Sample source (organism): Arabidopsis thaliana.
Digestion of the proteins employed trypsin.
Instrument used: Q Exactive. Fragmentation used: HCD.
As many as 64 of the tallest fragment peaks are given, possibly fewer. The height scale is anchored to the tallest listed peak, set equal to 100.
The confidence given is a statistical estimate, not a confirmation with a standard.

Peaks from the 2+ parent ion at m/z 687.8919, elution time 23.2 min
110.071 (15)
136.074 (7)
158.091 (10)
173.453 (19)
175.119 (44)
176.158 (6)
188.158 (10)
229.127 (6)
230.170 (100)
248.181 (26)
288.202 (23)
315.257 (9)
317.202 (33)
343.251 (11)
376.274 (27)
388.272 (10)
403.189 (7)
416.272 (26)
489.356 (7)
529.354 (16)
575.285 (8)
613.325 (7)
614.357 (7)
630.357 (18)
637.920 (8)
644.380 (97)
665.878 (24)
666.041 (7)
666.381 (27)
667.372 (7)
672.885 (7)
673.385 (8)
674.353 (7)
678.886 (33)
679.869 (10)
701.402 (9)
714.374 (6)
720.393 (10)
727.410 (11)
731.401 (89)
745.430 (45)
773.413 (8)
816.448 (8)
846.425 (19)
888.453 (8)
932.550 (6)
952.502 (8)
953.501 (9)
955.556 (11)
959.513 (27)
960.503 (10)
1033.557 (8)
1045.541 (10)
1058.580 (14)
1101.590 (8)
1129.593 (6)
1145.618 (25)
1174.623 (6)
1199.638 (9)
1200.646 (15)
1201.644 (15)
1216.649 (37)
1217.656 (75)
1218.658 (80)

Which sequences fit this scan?
(tmt)-SVLDTPLSSAR, probability 99%

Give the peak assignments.
mz,ion
158.091,y1-NH3
175.119,y1
229.127,y2-NH3
230.170,intact tag
317.202,b1
388.272,a2
403.189,y4-NH3
416.272,b2
529.354,b3
613.325,y6-NH3
630.357,y6
644.380,b4
678.886,precursor-H2O²⁺
714.374,y7-NH3
727.410,b5-H2O
731.401,y7
745.430,b5
846.425,y8
955.556,b7
959.513,y9
1058.580,y10
1200.646,b10
1201.644,b10 isotope